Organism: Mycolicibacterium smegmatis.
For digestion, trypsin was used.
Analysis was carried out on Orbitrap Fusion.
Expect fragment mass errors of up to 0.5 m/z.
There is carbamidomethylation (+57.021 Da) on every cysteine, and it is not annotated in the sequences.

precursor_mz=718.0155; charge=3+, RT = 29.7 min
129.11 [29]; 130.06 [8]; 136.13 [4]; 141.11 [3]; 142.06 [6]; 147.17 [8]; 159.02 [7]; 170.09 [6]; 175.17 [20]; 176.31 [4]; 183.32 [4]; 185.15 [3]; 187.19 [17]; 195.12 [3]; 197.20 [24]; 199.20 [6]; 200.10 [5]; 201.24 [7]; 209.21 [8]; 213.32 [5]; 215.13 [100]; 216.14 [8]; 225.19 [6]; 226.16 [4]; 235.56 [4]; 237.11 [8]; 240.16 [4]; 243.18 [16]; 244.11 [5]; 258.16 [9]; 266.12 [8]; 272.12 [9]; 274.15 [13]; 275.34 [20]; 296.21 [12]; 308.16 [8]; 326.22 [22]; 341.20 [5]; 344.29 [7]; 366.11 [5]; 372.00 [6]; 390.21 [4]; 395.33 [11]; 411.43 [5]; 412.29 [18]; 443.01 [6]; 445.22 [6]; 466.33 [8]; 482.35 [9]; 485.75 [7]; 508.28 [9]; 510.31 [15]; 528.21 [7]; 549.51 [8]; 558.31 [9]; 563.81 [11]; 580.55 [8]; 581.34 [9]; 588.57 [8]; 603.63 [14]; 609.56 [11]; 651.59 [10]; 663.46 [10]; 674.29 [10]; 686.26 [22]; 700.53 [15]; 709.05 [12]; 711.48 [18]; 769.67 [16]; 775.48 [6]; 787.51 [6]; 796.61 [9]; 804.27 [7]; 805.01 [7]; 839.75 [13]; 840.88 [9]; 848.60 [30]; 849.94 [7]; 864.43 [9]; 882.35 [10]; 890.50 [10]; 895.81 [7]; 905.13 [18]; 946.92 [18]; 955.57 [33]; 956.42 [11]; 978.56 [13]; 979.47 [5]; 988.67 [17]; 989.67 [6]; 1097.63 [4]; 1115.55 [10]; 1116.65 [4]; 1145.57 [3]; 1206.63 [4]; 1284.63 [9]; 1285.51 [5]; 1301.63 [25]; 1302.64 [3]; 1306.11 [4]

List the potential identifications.
EITLSAHVWHNAEHDHQK (confidence 99%)

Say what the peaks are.
a2	215.13
y16^2+	955.57
y14^2+	848.60
y1-18	129.11
y10	1301.63
b3-18	326.22
y2	275.34
y3	412.29
y15^2+	905.13
b2	243.18
y12^2+	769.67
y4-17 or b9-18^2+	510.31
y8	978.56
y9	1115.55
y10^2+	651.59
y7	864.43
y10-17	1284.63
y2-17	258.16
y9^2+	558.31
y1	147.17
b3	344.29
y6-18	775.48
b2-18	225.19
y10-17 iso1	1285.51
y8 iso1	979.47
y9 iso1	1116.65
y10 iso1	1302.64